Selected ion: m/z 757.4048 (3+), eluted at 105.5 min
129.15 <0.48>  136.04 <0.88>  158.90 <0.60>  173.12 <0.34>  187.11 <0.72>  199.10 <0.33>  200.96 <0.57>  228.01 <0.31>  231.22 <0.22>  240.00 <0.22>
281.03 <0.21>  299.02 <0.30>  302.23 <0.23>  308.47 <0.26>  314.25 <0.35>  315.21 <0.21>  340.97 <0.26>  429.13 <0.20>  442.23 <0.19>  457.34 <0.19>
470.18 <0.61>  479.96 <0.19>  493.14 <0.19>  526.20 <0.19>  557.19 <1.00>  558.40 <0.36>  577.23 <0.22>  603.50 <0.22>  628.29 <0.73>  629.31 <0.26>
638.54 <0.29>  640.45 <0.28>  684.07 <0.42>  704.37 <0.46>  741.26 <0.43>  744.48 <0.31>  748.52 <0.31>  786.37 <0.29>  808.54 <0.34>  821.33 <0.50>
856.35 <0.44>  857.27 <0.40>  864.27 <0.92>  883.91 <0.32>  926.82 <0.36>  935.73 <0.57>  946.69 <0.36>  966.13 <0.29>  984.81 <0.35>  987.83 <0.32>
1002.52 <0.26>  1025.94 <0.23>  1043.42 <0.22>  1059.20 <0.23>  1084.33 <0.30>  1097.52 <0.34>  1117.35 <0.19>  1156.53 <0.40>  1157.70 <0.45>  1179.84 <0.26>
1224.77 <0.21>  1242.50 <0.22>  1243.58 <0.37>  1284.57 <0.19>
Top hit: SLIVGGEASTLSIWDLASPTPR 0.90
Molecular formula: C101H164N26O33 | Matched intensity: 30% | Bonds covered: 8 of 21 | Precursor neutral mass: 2269.193 Da | Order not shown by the fragments: S1-L2, V4-L11, S12-W14, S18-P19, T20-R22
Identified fragments:
- 158.90: W immonium
- 173.12: a2+
- 187.11: y3++
- 200.96: b2+
- 314.25: b3+
- 429.13: y8++
- 442.23: a5+
- 470.18: y4+ or b5+
- 557.19: y5+
- 628.29: y6+
- 629.31: y6+ iso1
- 741.26: y7+
- 786.37: a9+
- 856.35: y8+
- 1242.50: y11+

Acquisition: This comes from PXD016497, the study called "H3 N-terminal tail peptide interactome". Sample origin: Xenopus laevis. Experimental condition: material: egg extract; extract: biotinylated H3.3 N-terminal tail peptide pull-down, streptavidin beads. The protease here was trypsin. Data were collected with HCD fragmentation on Orbitrap Fusion. Expect fragment mass errors of up to 0.5 m/z.